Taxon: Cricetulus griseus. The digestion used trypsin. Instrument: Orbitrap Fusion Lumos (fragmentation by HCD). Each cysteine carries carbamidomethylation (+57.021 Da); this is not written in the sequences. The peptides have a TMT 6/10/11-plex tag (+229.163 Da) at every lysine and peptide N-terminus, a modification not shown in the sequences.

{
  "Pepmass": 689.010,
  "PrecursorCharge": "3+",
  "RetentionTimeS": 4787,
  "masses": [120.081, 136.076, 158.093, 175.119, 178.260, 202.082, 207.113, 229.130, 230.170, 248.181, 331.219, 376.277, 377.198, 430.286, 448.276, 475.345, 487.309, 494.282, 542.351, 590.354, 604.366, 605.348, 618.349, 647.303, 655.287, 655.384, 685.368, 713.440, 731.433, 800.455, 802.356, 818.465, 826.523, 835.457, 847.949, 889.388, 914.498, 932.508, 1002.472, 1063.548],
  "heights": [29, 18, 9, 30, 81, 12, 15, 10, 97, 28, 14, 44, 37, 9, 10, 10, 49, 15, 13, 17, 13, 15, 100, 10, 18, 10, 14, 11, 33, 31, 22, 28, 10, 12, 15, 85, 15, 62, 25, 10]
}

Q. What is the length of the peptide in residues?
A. It contains 16 residues.

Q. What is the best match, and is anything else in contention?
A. TVGMLSNMISFYDMAR (prob. 99%)

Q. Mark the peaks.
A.
120.081	immonium F
136.076	immonium Y
158.093	y1-NH3
175.119	y1
202.082	internal SN
229.130	y2-NH3
230.170	intact tag
331.219	b1
377.198	y3
430.286	b2
487.309	b3
590.354	a4
618.349	b4
655.287	y5
731.433	b5
800.455	b6-H2O
802.356	y6
818.465	b6
889.388	y7
914.498	b7-H2O
932.508	b7
1002.472	y8
1063.548	b8

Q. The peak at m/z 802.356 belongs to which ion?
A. The signal at m/z 802.356 is annotated y6: the last 6 residues (FYDMAR), charge 1+.

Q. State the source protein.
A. V-type proton ATPase catalytic subunit A (Atp6v1a, G3H066), residues 537 to 552.

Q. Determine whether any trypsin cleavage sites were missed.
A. No missed sites.